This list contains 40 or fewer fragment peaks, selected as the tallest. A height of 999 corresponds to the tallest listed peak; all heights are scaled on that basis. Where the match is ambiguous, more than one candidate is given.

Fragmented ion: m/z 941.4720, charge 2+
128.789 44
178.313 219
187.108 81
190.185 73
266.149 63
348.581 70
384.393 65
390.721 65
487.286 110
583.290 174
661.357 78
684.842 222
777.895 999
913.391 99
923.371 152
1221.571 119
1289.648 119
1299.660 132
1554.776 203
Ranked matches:
1. GAAGAPPAGPGGRPGQPPAMPA - tentative, 60%
2. something unlisted - tentative, 40%
Peak identities:
128.789 44 unassigned
178.313 219 unassigned
187.108 81 y2
190.185 73 unassigned
266.149 63 internal APP
348.581 70 unassigned
384.393 65 unassigned
390.721 65 unassigned
487.286 110 unassigned
583.290 174 y6
661.357 78 unassigned
684.842 222 unassigned
777.895 999 y17^2+
913.391 99 unassigned
923.371 152 unassigned
1221.571 119 unassigned
1289.648 119 y14
1299.660 132 b16
1554.776 203 y17

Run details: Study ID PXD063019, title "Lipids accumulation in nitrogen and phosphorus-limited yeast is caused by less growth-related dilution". Organisms in this study: Yarrowia lipolytica and Rhodotorula toruloides. Sample details: strain: IFO0880; material: cells; method: label-free data-dependent acquisition, Orbitrap Fusion Lumos. The digest was prepared with trypsin. The spectra were recorded with HCD fragmentation.